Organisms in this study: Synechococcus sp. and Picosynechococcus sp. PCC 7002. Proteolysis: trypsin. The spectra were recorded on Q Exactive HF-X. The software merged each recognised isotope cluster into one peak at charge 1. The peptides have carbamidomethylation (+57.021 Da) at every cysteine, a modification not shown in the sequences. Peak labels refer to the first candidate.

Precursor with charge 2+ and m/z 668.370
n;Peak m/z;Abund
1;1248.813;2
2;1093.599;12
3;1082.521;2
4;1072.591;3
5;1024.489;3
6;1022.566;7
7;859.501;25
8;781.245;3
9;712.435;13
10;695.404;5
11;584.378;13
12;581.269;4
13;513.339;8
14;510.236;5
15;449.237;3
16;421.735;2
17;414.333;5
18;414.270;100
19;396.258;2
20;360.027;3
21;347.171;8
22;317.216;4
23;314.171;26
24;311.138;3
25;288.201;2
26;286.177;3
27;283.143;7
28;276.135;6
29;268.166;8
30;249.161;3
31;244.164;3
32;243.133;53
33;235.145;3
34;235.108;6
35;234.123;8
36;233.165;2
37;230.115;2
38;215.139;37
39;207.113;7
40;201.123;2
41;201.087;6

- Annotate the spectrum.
  * 317.22 = y_3 +GLK
* 414.27 = y_4 +P
* 513.34 = y_5 +V
* 584.38 = y_6 +A
* 712.44 = y_7 +Q
* 859.50 = y_8 +F
* 1022.57 = y_9 +Y
* 1093.60 = y_10 +A
* 243.13 = b_2 +LE
* 314.17 = b_3 +A
* 396.26 = y_4-H2O
* 695.40 = y_7-NH3
* 215.14 = a_2
* 286.18 = a_3
* 201.09 = int. EA
* 207.11 = int. AY-CO
* 235.11 = int. AY
* 268.17 = int. AVP
* 276.14 = int. FQ
* 283.14 = int. YF-CO
* 311.14 = int. YF
* 347.17 = int. FQA
* 510.24 = int. AYFQ

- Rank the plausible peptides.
  LEAYFQAVPGLK
ID confidence: almost certain, 99%

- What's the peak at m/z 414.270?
  The signal at m/z 414.270 is annotated y_4: the last 4 residues (PGLK), charge 1+.

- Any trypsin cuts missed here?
  It has none.

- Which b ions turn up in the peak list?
  b2 and b3.

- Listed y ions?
  y3, y4, y5, y6, y7, y8, y9 and y10.